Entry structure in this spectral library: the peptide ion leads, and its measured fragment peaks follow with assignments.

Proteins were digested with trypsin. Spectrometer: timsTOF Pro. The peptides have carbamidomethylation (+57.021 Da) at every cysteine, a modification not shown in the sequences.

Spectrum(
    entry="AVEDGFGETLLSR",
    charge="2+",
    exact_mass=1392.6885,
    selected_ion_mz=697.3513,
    data=[(293.110, 18), (327.126, 24), (331.186, 19), (360.174, 16), (396.174, 15), (402.214, 11), (421.173, 13), (423.179, 44), (429.173, 27), (431.152, 12), (434.230, 14), (440.201, 28), (443.209, 18), (450.240, 21), (488.312, 17, "y4"), (520.208, 15), (523.242, 13), (524.288, 29), (541.248, 13), (551.787, 37), (558.306, 19), (575.742, 14), (580.281, 15), (589.366, 50, "y5"), (591.276, 29, "a6"), (597.314, 28), (611.367, 16), (612.302, 22, "y11^2"), (619.274, 18, "b6"), (624.309, 63), (664.276, 15), (676.360, 14), (688.338, 92, "precursor-H2O^2"), (688.792, 20), (702.298, 88), (718.416, 42, "y6"), (742.299, 11), (775.428, 154, "y7"), (811.445, 93), (815.376, 24), (858.429, 32), (873.443, 14), (922.500, 64, "y8"), (926.477, 93), (955.497, 70), (956.512, 12), (962.446, 13), (968.440, 13), (979.513, 65, "y9"), (1007.410, 25), (1023.491, 19), (1031.414, 14), (1040.505, 58), (1048.569, 13), (1093.501, 14), (1094.540, 125, "y10"), (1113.530, 12), (1130.544, 13), (1137.561, 999), (1223.581, 60, "y11"), (1225.586, 40), (1265.614, 18), (1322.648, 36, "y12"), (1361.650, 71)]
)
Confidence: 99%

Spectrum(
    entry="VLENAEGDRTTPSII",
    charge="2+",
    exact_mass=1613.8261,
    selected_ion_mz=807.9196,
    data=[(276.141, 57), (315.130, 78, "int ENA"), (429.268, 560, "y4"), (456.228, 106), (499.289, 51, "a5"), (527.282, 260, "b5"), (530.318, 50, "y5"), (543.288, 68), (594.288, 50), (619.294, 108), (636.307, 61), (656.314, 106, "b6"), (660.273, 68), (661.352, 61), (663.270, 148), (669.345, 54), (676.819, 377, "b13-H2O^2"), (677.311, 65, "b13-NH3^2"), (686.330, 115), (693.336, 64, "y13-NH3^2"), (711.359, 87), (713.314, 97), (721.349, 98), (724.847, 85), (728.377, 120), (733.354, 104, "b14-H2O^2"), (733.866, 179, "b14-NH3^2"), (742.368, 102, "b14^2"), (785.901, 56), (800.419, 58), (809.858, 77), (810.371, 218, "b8-H2O"), (818.356, 103), (828.398, 49), (844.369, 71), (902.488, 68, "y8"), (957.421, 81), (959.511, 535, "y9"), (974.414, 104), (1011.444, 52), (1058.439, 53), (1063.489, 74), (1085.511, 98, "b10"), (1088.555, 387, "y10"), (1140.473, 74), (1141.582, 137, "y11-H2O"), (1142.585, 496), (1159.582, 108, "y11"), (1164.556, 71), (1168.527, 235), (1186.568, 767, "b11"), (1272.600, 116), (1273.635, 181, "y12"), (1283.571, 104), (1336.680, 111), (1352.615, 50), (1370.650, 403, "b13"), (1437.722, 75), (1456.739, 242), (1484.734, 210), (1515.761, 118, "y14"), (1554.712, 118), (1596.817, 123), (1614.818, 999, "precursor")]
)
Confidence: 99%

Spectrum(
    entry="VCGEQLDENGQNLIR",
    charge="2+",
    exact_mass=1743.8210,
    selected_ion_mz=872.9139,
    data=[(260.101, 10), (288.200, 10, "y2"), (347.102, 11, "int CGE"), (401.283, 11, "y3"), (446.169, 34, "b4"), (515.326, 44, "y4"), (557.205, 13, "b5-NH3"), (574.226, 43, "b5"), (588.241, 21), (659.316, 14, "a6"), (672.280, 12), (687.310, 54, "b6"), (700.406, 74, "y6"), (743.359, 10, "y13^2"), (743.860, 20), (802.331, 32, "b7"), (814.449, 69, "y7"), (814.879, 10), (825.397, 10), (859.481, 12), (863.907, 41, "precursor-H2O^2"), (931.362, 17), (943.495, 46, "y8"), (1041.486, 12, "y9-NH3"), (1058.521, 143, "y9"), (1171.602, 40, "y10"), (1299.659, 46, "y11"), (1485.726, 29, "y13"), (1645.752, 96, "y14"), (1710.764, 22), (1727.793, 163), (1744.820, 999, "precursor"), (1748.235, 22)]
)
Confidence: 99%

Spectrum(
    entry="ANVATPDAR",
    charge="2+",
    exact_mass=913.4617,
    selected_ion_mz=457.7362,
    data=[(222.125, 38), (229.155, 30), (240.135, 33), (245.093, 23), (246.153, 92, "y2"), (307.145, 23, "y6-NH3^2"), (311.167, 65), (349.636, 29), (356.193, 46, "b4"), (359.172, 27), (361.184, 27, "y3"), (383.248, 25), (411.178, 28), (415.222, 28), (440.217, 51, "b5-NH3"), (441.212, 156, "y4-NH3"), (443.216, 31), (454.266, 29), (469.291, 23), (483.283, 24), (508.313, 25), (514.291, 24), (515.255, 105), (533.249, 23), (536.294, 29), (541.270, 43, "y5-H2O"), (543.294, 68), (544.289, 25), (554.315, 34), (559.283, 434, "y5"), (563.210, 25), (571.319, 62), (580.310, 24), (602.349, 37), (608.281, 37), (609.370, 33), (612.305, 120, "y6-H2O"), (618.279, 42), (626.350, 24), (630.316, 999, "y6"), (651.327, 37), (658.309, 24), (666.317, 33), (678.372, 27), (700.372, 26), (701.385, 73), (705.305, 36), (712.388, 72), (715.330, 26), (717.387, 27), (722.437, 31), (729.385, 563, "y7"), (741.394, 74), (746.348, 23), (768.408, 91), (776.359, 29), (786.409, 40), (816.405, 224), (843.440, 34, "y8"), (845.446, 38), (854.397, 61), (896.450, 50), (898.472, 71), (993.584, 35)]
)
Confidence: 99%

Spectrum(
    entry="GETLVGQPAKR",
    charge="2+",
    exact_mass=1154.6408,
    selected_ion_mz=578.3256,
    data=[(215.138, 10, "int TL"), (255.129, 13), (268.120, 17), (270.106, 81, "b3-H2O"), (286.213, 16), (288.116, 112, "b3"), (339.174, 16), (342.164, 14), (350.197, 10), (354.167, 10), (356.207, 12), (369.724, 16), (373.208, 43, "a4"), (383.191, 119, "b4-H2O"), (401.202, 131, "b4"), (435.270, 11), (437.248, 21), (454.276, 114, "y4-NH3"), (455.259, 10), (460.276, 16), (471.302, 349, "y4"), (472.294, 97), (482.258, 33, "b5-H2O"), (485.792, 13), (493.291, 11), (500.267, 40, "b5"), (506.251, 10), (538.183, 10), (539.308, 17), (549.308, 93), (556.316, 30), (557.271, 15), (569.322, 74, "precursor-H2O^2"), (569.769, 31), (595.327, 26), (599.357, 120, "y5"), (639.344, 47, "y6-NH3"), (656.380, 999, "y6"), (658.283, 14), (665.345, 12), (681.322, 15), (709.386, 29), (734.430, 94), (735.423, 114), (738.331, 12), (738.409, 27, "y7-NH3"), (740.338, 15), (755.448, 781, "y7"), (756.344, 15), (756.543, 23), (765.392, 17), (802.429, 15), (851.503, 21, "y8-NH3"), (868.533, 194, "y8"), (869.519, 27), (878.488, 11), (940.459, 11), (969.574, 219, "y9"), (972.460, 12), (1120.600, 39), (1155.644, 762, "precursor"), (1157.643, 96), (1313.761, 72), (1510.982, 14)]
)
Confidence: 99%

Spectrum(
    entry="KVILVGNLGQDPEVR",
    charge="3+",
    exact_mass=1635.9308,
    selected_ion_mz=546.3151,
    data=[(227.087, 41), (274.183, 55, "y2"), (303.175, 47), (325.143, 42), (384.222, 51, "int LVGN"), (402.204, 46), (424.214, 36), (426.340, 42, "a4"), (454.337, 82, "b4"), (476.270, 40), (483.255, 70, "y4-NH3"), (500.280, 999, "y4"), (507.286, 37), (511.346, 36), (514.788, 33), (517.307, 36), (525.410, 66, "a5"), (528.282, 32), (529.283, 54), (534.970, 28), (538.311, 27), (553.402, 197, "b5"), (565.382, 48), (570.238, 32), (585.256, 27), (592.417, 44, "b6-H2O"), (603.307, 44), (608.381, 32), (610.412, 181), (615.307, 341, "y5"), (621.462, 28), (632.351, 56), (664.406, 64), (678.409, 36), (696.468, 46, "a7"), (707.438, 270, "b7-NH3"), (718.335, 56), (724.465, 571, "b7"), (725.338, 41), (728.345, 27), (742.399, 34), (743.371, 191, "y6"), (748.361, 34), (751.412, 75), (757.354, 31), (761.401, 152), (783.357, 144, "y7-NH3"), (785.363, 35), (800.385, 573, "y7"), (809.548, 43), (810.374, 52), (837.559, 65, "b8"), (848.423, 57), (850.435, 39), (853.405, 33), (863.455, 93), (866.438, 97), (874.481, 88), (898.497, 38), (906.444, 29), (977.506, 27), (1084.507, 27), (1092.418, 49), (1133.704, 27)]
)
Confidence: 99%